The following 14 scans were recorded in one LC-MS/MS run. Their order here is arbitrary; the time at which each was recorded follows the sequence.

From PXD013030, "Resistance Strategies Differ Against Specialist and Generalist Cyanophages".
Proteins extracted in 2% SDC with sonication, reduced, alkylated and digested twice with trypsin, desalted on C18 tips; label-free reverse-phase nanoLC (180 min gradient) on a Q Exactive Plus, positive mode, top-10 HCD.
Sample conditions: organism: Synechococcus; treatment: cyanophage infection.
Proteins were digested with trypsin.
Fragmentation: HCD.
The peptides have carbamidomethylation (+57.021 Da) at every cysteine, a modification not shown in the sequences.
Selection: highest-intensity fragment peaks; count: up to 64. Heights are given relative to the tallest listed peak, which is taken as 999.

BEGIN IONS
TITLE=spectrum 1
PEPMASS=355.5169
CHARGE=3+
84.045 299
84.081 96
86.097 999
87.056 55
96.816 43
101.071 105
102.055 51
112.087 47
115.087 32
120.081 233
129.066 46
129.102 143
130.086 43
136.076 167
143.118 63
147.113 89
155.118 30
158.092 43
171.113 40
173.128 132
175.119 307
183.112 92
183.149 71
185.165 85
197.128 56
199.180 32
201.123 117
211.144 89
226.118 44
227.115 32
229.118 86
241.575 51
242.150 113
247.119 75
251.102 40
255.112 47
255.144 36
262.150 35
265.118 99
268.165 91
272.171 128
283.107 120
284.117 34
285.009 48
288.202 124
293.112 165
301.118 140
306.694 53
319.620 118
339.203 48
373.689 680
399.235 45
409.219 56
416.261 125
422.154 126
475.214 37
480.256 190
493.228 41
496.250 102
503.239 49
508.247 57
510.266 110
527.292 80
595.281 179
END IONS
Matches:
1. YEEVQQLR (0.95)
Explained peaks: immonium E-H2O 84.05, immonium L/I 86.10, immonium Q 101.07, immonium E 102.06, immonium R-NH3 112.09, immonium Y 136.08, y1-NH3 158.09, y1 175.12, a2 265.12, y2 288.20, b2 293.11, y3-NH3 399.24, y3 416.26, b3 422.15, y4-NH3 527.29
Retention time: 73.0 min

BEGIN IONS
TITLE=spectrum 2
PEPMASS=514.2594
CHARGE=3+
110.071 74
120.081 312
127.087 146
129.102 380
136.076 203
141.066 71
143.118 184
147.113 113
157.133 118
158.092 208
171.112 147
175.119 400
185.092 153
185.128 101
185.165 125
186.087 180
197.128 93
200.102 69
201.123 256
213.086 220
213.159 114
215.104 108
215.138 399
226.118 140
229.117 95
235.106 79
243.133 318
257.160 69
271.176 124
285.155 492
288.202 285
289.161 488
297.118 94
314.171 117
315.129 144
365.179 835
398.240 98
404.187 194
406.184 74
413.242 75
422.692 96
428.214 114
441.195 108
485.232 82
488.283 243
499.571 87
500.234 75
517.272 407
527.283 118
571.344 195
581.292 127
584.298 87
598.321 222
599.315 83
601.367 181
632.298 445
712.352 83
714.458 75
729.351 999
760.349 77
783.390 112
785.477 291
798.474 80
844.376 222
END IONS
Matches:
1. NAVIEAVDPDLDNR (0.99)
Explained peaks: AV-CO internal 143.12, a2 158.09, AV internal 171.11, y1 175.12, DP-CO internal 185.09, VI-CO internal 185.17, b2 186.09, DL-CO internal 201.12, DP internal 213.09, VI internal 213.16, VD internal 215.10, IE-CO internal 215.14, DL internal 229.12, IE internal 243.13, a3 257.16, b3 285.16, y2 289.16, IEA internal 314.17, y6++ 365.18, b4 398.24, y3 404.19, y7++ 422.69, DPDL internal 441.20, y4 517.27, b5 527.28, b6-NH3 581.29, b6 598.32, y5 632.30, y6 729.35, y7 844.38
Retention time: 131.8 min

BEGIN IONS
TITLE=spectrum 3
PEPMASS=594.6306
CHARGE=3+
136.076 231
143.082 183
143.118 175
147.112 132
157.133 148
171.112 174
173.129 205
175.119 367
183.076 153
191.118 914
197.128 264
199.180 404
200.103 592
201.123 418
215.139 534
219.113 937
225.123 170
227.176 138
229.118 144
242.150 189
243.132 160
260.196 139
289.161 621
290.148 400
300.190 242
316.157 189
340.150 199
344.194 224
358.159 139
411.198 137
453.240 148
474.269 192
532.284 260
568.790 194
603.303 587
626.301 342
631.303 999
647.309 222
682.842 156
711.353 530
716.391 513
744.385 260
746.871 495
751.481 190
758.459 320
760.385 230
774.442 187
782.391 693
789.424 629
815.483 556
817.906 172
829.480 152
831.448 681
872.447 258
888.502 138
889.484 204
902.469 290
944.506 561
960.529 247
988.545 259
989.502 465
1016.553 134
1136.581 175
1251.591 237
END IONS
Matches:
1. FAAAGLDFSAALDKDNR (0.99)
Explained peaks: AA internal 143.08, GL-CO internal 143.12, GL internal 171.11, y1 175.12, a2 191.12, AAG internal 200.10, LD-CO internal 201.12, b2 219.11, LD internal 229.12, AGL internal 242.15, y2 289.16, b3 290.15, y4 532.28, y10++ 568.79, y11++ 626.30, y5 647.31, y12++ 682.84, y13++ 711.35, y14++ 746.87, y6 760.39, y15++ 782.39, y16++ 817.91, y8 902.47, y9 989.50, y10 1136.58, y11 1251.59
Retention time: 160.8 min

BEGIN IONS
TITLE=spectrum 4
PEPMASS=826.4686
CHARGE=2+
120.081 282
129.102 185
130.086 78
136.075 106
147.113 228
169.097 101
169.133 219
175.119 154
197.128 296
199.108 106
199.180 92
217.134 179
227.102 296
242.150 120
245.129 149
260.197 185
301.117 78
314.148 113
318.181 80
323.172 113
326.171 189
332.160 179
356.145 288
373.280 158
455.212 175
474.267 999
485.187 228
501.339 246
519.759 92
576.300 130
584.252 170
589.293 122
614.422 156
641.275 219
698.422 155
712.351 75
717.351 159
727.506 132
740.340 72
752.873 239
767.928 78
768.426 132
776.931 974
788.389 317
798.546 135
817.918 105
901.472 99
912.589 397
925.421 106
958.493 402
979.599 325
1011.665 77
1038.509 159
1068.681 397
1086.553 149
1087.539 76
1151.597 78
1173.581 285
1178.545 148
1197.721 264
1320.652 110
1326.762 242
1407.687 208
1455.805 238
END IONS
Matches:
1. VPEEEGVNALIQLIK (0.99)
Explained peaks: y1-H2O 129.10, y1-NH3 130.09, y1 147.11, a2 169.13, b2 197.13, PE-CO internal 199.11, PE internal 227.10, IQ internal 242.15, y2 260.20, b3 326.17, PEE internal 356.15, y3 373.28, b4 455.21, PEEE internal 485.19, y4 501.34, b5 584.25, y5 614.42, b6 641.28, a7 712.35, y6 727.51, b7 740.34, y14-H2O++ 767.93, y14-NH3++ 768.43, y14++ 776.93, y7 798.55, y8 912.59, b9 925.42, y9 1011.67, b10 1038.51, y10 1068.68, b11 1151.60, y11 1197.72, y12 1326.76, y13 1455.81
Likely co-fragmented peptide: FPSFSQGLAQDPTTR (2+, m/z 826.41): y1 175.12, b2 245.13, b3 332.16, y4 474.27, y5 589.29, y6 717.35, y7 788.39, y8 901.47, y9 958.49, y10 1086.55, y11 1173.58, b11 1178.55, y12 1320.65, y13 1407.69
Retention time: 225.4 min

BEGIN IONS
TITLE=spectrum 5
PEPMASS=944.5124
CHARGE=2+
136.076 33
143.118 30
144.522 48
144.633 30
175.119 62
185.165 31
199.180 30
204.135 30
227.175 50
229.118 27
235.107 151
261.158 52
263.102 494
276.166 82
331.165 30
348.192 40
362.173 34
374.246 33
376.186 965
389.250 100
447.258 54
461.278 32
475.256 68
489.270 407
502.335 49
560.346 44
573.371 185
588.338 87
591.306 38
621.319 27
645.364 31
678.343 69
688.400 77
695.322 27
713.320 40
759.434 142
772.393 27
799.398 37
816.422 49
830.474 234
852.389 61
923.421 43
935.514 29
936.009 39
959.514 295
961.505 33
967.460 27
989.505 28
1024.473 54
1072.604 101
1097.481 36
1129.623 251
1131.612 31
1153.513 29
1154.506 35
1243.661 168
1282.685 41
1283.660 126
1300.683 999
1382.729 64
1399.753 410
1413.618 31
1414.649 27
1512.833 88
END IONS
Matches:
1. DFLLVGNGLEAADALITR (0.99)
Explained peaks: y1 175.12, LL-CO internal 199.18, LL internal 227.18, a2 235.11, FL internal 261.16, b2 263.10, y2 276.17, a3 348.19, FLL internal 374.25, b3 376.19, y3 389.25, a4 461.28, b4 489.27, y4 502.34, a5 560.35, y5 573.37, b5 588.34, b6 645.36, y6 688.40, y7 759.43, b8-NH3 799.40, b8 816.42, y8 830.47, precursor-H2O++ 935.51, precursor-H2O++ M+1 936.01, y9 959.51, y10 1072.60, y11 1129.62, y12 1243.66, y13-H2O 1282.69, y13-NH3 1283.66, y13 1300.68, y14-NH3 1382.73, y14 1399.75, y15 1512.83
Retention time: 226.9 min

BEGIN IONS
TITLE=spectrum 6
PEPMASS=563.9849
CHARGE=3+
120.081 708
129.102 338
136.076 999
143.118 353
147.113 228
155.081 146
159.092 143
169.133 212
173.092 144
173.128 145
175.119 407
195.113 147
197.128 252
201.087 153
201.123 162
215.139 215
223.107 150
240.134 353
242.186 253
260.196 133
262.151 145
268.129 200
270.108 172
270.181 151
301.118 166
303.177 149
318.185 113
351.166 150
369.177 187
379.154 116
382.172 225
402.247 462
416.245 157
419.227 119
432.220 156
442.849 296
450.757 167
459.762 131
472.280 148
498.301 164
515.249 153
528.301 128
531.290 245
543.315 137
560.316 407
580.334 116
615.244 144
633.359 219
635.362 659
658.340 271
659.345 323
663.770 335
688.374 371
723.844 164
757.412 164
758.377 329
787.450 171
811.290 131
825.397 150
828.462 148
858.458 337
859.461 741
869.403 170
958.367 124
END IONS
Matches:
1. LRLDHPVSLQVEAGR (0.99)
Explained peaks: y1 175.12, y3 303.18, b5++ 318.19, b7++ 416.25, y4 432.22, b8-H2O++ 450.76, b8++ 459.76, b4 498.30, y10++ 528.30, y5 531.29, b10++ 580.33, b5 635.36, y6 659.35, y8 859.46
Retention time: 116.0 min

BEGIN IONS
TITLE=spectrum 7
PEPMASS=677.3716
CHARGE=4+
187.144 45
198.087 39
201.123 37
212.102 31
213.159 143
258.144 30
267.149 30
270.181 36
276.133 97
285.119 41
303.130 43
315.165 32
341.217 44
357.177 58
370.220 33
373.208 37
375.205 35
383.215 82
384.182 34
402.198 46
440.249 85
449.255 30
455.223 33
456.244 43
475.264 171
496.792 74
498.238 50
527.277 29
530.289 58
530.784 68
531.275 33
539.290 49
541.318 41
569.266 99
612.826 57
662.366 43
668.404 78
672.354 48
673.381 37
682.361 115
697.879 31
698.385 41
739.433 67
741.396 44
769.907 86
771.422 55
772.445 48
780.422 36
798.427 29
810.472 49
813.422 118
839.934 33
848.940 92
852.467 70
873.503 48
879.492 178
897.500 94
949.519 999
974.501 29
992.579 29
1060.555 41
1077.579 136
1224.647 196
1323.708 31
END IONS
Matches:
1. LVGALDVAASLASGSAVFQPGLLADAHR (0.99)
Explained peaks: SL internal 201.12, b2 213.16, SAV internal 258.14, b3 270.18, FQ internal 276.13, ASGS internal 303.13, GSAV internal 315.17, b4 341.22, GALD internal 357.18, VFQ internal 375.21, y3 383.22, y9++ 475.26, y4 498.24, y10-H2O++ 530.29, y10-NH3++ 530.78, y10++ 539.29, y11++ 612.83, y12++ 662.37, y6 682.36, y13++ 697.88, y13++ M+1 698.39, b8 739.43, y14++ 741.40, y15++ 769.91, b9 810.47, y16++ 813.42, y17-H2O++ 839.93, y17++ 848.94, y8 852.47, b10-H2O 879.49, b10 897.50, y9 949.52, b11-H2O 992.58, y10-NH3 1060.56, y10 1077.58, y11 1224.65, y12 1323.71
Retention time: 226.6 min

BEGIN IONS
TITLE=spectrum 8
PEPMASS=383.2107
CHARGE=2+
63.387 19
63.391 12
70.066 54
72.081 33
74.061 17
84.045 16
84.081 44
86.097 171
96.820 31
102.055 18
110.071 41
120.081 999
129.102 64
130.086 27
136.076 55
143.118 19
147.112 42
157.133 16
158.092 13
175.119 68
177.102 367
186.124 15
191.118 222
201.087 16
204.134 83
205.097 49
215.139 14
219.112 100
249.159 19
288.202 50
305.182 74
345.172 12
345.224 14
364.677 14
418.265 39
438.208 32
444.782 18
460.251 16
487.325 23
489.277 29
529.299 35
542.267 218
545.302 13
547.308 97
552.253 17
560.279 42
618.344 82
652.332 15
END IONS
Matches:
1. FAELTGK (0.99)
Explained peaks: immonium T 74.06, immonium E-H2O 84.05, immonium K-NH3 84.08, immonium L/I 86.10, immonium E 102.06, immonium F 120.08, y1-H2O 129.10, y1-NH3 130.09, y1 147.11, y2-H2O 186.12, a2 191.12, AE internal 201.09, y2 204.13, LT internal 215.14, b2 219.11, y3 305.18, y4 418.27, y5-H2O 529.30, y5 547.31, y6 618.34
Retention time: 62.5 min

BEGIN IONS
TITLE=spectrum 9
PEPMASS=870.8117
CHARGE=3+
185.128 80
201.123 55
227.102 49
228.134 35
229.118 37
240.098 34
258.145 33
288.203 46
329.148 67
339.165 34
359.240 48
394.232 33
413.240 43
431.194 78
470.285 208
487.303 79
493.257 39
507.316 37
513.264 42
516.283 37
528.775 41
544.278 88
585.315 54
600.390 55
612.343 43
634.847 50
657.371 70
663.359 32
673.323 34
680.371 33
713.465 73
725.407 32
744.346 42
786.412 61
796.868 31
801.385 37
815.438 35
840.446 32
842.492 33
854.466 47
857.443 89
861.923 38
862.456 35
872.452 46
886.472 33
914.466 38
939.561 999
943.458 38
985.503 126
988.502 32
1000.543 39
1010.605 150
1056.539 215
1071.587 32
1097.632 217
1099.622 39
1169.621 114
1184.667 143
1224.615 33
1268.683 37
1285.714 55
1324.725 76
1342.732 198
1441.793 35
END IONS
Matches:
1. LAMDLLEAGAALVGTSSAPELLQALR (0.99)
Explained peaks: b2 185.13, DL-CO internal 201.12, PE internal 227.10, DL internal 229.12, VGT internal 258.15, y2 288.20, EAGA internal 329.15, y3 359.24, y7-NH3++ 413.24, b4 431.19, y8++ 470.29, y4 487.30, a5 516.28, b5 544.28, y5 600.39, y12-NH3++ 634.85, b6 657.37, y13-NH3++ 663.36, y6 713.47, b7 786.41, b8 857.44, a9 886.47, b9 914.47, y8 939.56, b10 985.50, y9 1010.61, b11 1056.54, y10 1097.63, b12 1169.62, y11 1184.67, b13 1268.68, y12 1285.71, y13-H2O 1324.73, y13 1342.73, y14 1441.79
Retention time: 228.1 min

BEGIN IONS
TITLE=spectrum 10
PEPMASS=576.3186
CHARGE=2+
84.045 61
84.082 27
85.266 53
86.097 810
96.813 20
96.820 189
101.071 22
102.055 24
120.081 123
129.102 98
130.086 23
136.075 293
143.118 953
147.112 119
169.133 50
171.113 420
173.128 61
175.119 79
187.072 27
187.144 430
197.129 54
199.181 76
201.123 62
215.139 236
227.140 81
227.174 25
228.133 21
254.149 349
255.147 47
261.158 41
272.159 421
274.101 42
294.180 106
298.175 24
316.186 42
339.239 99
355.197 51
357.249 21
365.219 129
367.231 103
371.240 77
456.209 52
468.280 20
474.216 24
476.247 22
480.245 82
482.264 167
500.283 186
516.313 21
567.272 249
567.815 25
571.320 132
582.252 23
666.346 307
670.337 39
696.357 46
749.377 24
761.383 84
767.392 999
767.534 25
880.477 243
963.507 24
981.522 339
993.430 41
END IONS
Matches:
1. GITLTVSDAFK (0.99)
Explained peaks: immonium K-NH3 84.08, immonium L/I 86.10, immonium F 120.08, y1-H2O 129.10, y1-NH3 130.09, a2 143.12, y1 147.11, b2 171.11, TV-CO internal 173.13, DA internal 187.07, IT-CO internal 187.14, IT-H2O internal 197.13, TV internal 201.12, IT internal 215.14, b3-H2O 254.15, b3 272.16, SDA internal 274.10, y2 294.18, TLT-H2O internal 298.18, TLT internal 316.19, y3 365.22, b4-H2O 367.23, b5-H2O 468.28, y4 480.25, y9-H2O++ 482.26, y5 567.27, y6 666.35, y7-H2O 749.38, y7 767.39, y8 880.48, y9-H2O 963.51, y9 981.52
Retention time: 152.5 min

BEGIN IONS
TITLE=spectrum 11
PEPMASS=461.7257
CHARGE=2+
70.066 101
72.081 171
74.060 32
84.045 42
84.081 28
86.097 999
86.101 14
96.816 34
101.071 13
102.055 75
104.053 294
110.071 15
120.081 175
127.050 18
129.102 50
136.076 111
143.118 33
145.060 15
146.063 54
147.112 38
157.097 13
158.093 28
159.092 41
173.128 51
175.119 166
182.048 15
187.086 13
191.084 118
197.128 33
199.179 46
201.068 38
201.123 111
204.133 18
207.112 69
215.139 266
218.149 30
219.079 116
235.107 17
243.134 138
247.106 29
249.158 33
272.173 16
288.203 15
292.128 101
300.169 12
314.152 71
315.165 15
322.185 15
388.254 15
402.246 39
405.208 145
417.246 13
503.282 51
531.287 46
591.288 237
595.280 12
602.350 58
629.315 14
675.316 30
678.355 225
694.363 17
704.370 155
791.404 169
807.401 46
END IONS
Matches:
1. MSLWTER (0.99)
Explained peaks: immonium T 74.06, immonium E-H2O 84.05, immonium L/I 86.10, immonium E 102.06, immonium M 104.05, y1-NH3 158.09, immonium W 159.09, SL-CO internal 173.13, y1 175.12, a2 191.08, b2-H2O 201.07, SL internal 201.12, b2 219.08, LW-CO internal 272.17, LW internal 300.17, b3-H2O 314.15, y3 405.21, y4 591.29, y5 704.37, y6 791.40
Retention time: 112.3 min

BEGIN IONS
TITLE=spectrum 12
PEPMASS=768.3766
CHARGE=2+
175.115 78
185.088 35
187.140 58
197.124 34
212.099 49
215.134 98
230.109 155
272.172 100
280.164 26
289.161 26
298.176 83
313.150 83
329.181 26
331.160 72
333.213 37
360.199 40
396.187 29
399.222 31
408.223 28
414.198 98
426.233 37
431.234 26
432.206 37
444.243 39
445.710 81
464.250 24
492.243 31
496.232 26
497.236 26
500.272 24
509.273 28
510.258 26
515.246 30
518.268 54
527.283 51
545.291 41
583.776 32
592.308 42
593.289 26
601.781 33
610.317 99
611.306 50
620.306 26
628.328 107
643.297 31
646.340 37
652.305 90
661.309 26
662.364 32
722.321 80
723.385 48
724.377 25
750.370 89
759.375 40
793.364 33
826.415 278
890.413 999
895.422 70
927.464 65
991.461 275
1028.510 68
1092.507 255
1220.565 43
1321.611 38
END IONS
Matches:
1. LTTQTTPAGM(ox)SAANR (0.99)
Explained peaks: y2 289.16, b3-H2O 298.18, TTQ-H2O internal 313.15, TTQ internal 331.16, y3 360.20, b4-H2O 426.23, y4 431.23, TTQT internal 432.21, b4 444.24, y9++ 445.71, y10++ 496.23, y5 518.27, b5-H2O 527.28, b5 545.29, y12-H2O++ 601.78, b6-H2O 628.33, b6 646.34, y13-H2O++ 652.31, y13++ 661.31, y7 722.32, precursor-H2O++ 759.38, y8 793.36, y9-CH4SO 826.42, y9 890.41, y10-CH4SO 927.46, y10 991.46, y11-CH4SO 1028.51, y11 1092.51, y12 1220.57, y13 1321.61
Retention time: 51.7 min

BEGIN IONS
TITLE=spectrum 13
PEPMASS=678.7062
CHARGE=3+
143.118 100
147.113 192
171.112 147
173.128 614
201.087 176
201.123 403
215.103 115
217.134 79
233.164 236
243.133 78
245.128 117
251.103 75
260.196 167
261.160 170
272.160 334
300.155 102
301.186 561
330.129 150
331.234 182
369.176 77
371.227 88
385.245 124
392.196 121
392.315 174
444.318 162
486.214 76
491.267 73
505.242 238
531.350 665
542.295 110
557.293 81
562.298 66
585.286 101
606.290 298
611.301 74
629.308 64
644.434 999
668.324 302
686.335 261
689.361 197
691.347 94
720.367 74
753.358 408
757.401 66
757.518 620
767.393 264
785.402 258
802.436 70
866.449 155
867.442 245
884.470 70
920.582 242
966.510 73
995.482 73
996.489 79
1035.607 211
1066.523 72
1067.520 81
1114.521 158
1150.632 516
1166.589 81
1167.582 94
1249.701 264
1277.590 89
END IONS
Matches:
1. TVAVEEGVVDDYLLSLALK (0.99)
Explained peaks: VA-CO internal 143.12, y1 147.11, VA internal 171.11, a2 173.13, b2 201.12, VD internal 215.10, y2 260.20, b3 272.16, AVE internal 300.16, VDD internal 330.13, y3 331.23, b4 371.23, LSLA internal 385.25, y4 444.32, y5 531.35, b6-H2O 611.30, b6 629.31, y6 644.43, b7-H2O 668.32, b7 686.34, y7 757.52, b8-H2O 767.39, b8 785.40, b9 884.47, y8 920.58, y9 1035.61, b11 1114.52, y10 1150.63, y11 1249.70, b12 1277.59
Likely co-fragmented peptide: FLSQPFFVAEIFTGM(ox)PGK (3+, m/z 678.01): b2 261.16, y3 301.19, y5 505.24, y6 606.29, b6 720.37, y7 753.36, y8 866.45, b7 867.44, b8 966.51, y9 995.48, y10 1066.52, b10 1166.59
Retention time: 227.3 min

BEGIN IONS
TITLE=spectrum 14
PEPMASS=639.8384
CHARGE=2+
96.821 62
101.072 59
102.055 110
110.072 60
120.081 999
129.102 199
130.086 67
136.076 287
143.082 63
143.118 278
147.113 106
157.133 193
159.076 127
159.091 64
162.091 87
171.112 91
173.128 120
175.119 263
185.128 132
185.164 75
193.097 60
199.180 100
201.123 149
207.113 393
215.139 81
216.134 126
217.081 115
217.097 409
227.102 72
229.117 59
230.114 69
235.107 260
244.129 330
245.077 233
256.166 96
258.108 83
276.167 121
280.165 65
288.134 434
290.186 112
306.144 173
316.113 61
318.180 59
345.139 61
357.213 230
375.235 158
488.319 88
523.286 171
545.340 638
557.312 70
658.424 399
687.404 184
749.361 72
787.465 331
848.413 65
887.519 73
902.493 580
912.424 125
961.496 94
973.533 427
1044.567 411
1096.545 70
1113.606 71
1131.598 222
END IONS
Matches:
1. FSAADELGLVTR (0.99)
Explained peaks: immonium E 102.06, immonium F 120.08, AA internal 143.08, LG-CO internal 143.12, SA internal 159.08, LG internal 171.11, VT-CO internal 173.13, y1 175.12, VT internal 201.12, a2 207.11, DE-CO internal 217.08, b2-H2O 217.10, SAA internal 230.11, b2 235.11, DE internal 245.08, AAD internal 258.11, y2 276.17, b3-H2O 288.13, b3 306.14, ADE internal 316.11, SAAD internal 345.14, y3 375.24, y4 488.32, y5 545.34, y6 658.42, y7 787.47, y8 902.49, y9 973.53, y10 1044.57, y11 1131.60
Retention time: 157.5 min